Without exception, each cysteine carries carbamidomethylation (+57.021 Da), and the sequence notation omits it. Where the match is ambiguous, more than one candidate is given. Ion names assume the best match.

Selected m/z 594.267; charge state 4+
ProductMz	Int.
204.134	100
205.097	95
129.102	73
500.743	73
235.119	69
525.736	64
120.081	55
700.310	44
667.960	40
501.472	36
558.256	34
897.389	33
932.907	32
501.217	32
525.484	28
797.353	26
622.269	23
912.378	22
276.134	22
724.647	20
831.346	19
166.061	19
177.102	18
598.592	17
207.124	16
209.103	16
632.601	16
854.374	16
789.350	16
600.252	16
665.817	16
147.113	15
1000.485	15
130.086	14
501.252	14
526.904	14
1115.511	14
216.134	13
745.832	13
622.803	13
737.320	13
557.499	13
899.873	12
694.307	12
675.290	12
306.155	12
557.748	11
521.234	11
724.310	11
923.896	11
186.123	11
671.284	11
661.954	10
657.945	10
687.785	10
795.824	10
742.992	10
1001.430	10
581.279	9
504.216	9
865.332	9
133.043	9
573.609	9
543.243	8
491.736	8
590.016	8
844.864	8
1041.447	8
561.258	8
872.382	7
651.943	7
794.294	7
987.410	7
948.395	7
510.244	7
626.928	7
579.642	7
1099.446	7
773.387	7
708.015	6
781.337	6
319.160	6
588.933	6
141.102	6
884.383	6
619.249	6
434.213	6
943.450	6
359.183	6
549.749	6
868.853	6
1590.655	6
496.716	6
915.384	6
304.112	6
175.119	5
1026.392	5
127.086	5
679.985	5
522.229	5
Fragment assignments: 147.113 (y1) | 204.134 (y2) | 319.160 (y3) | 561.258 (y6) | 359.183 (y7²⁺) | 943.450 (y9) | 1000.485 (y10) | 500.743 (y10²⁺) | 1115.511 (y11) | 558.256 (y11²⁺) | 665.817 (y13²⁺) | 745.832 (y14²⁺) | 789.350 (y15²⁺) | 897.389 (y17²⁺) | 598.592 (y17³⁺) | 932.907 (y18²⁺) | 622.269 (y18³⁺) | 1001.430 (y19²⁺) | 667.960 (y19³⁺) | 700.310 (y20³⁺) | 525.484 (y20⁴⁺) | 742.992 (y22³⁺) | 557.499 (y22⁴⁺) | 205.097 (b2) | 276.134 (b3) | 510.244 (b5) | 581.279 (b6) | 797.353 (b8) | 884.383 (b9) | 687.785 (b13²⁺) | 724.310 (b21³⁺) | 129.102 (y1-H2O) | 130.086 (y1-NH3) | 186.123 (y2-H2O) | 543.243 (y6-H2O) | 491.736 (y10-H2O²⁺) | 549.749 (y11-NH3²⁺) | 737.320 (y14-NH3²⁺) | 844.864 (y16-H2O²⁺) | 923.896 (y18-H2O²⁺) | 1041.447 (y20-NH3²⁺) | 1026.392 (b10-H2O) | 177.102 (a2) | 590.016 (prec-NH3⁴⁺) | 207.124 (internal PH-CO) | 209.103 (internal HA) | 216.134 (internal SK) | 235.119 (internal PH) | 304.112 (internal SES) | 306.155 (internal APH) | 522.229 (internal PHASE) | 120.081 (F immonium) | 133.043 (C(cam) immonium) | 525.736 (y20⁴⁺ iso1) | 557.748 (y22⁴⁺ iso1) | 724.647 (b21³⁺ iso1)
Peptide call: FGAPHASESCSKN(deam)GPERGGQDGK (confidence 0.99)
Modifications: deamidation on N13
Elemental formula: C96H148N32O37S
Explained intensity: 73%
Taxon: Homo sapiens
Neutral mass: 2373.039 Da

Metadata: The sample originates from Homo sapiens. Sample conditions: clinical group: histologically normal; time: fetal; material: testis; extract: basic reversed-phase peptide fractionation; method: basic reversed-phase fractionation, LTQ Orbitrap Elite; fraction: 09. The proteins were cleaved with trypsin. Fragmentation by HCD.